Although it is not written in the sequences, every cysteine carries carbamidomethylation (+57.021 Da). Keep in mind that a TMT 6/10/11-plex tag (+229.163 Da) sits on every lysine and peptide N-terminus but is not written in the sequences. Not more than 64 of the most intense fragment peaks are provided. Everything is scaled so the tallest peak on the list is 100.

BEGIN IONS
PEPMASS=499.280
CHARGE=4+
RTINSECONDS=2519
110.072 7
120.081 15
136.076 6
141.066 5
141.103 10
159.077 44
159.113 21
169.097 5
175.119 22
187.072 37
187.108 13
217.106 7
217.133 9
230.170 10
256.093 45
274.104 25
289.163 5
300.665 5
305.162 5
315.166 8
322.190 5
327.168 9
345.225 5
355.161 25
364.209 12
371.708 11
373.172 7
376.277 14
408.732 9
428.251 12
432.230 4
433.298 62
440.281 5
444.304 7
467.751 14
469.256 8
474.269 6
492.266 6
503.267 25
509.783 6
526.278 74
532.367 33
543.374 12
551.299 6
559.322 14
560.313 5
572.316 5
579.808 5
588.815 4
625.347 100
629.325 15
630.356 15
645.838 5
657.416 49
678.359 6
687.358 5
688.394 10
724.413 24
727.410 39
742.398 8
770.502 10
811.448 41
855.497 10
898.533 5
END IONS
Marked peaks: y_1 +K (376.277); y_2 +G (433.298); y_3 +V (532.367); b_2 +FD (492.266); b_3 +H (629.325); b_3++ (315.166); b_4++ +I (371.708); b_5 +L (855.497); b_5++ (428.251); b_6++ +Y (509.783); b_8++ +TG (588.815); b_9++ +N (645.838); b_7-H2O++ (551.299); b_8-H2O++ (579.808); b_10-H2O++ (687.358); imm(H) (110.072); imm(F) (120.081); imm(Y) (136.076); cleaved tag (230.170)
Suggested sequence: FDHILYTGNTAVGK - 90%
Modifications: only the fixed ones; Protein: Aldehyde dehydrogenase family 3 member A2 (Aldh3a2, P30839); Taxon: Rattus norvegicus; Observed mass: 1993.091 Da

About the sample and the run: This one is from Rattus norvegicus. Conditions of this sample: material: adenohypophysis; multiplexed conditions: negative control and GnRH (gonadorelin) treated. enzyme=trypsin. Run on Q Exactive HF, fragmented with HCD.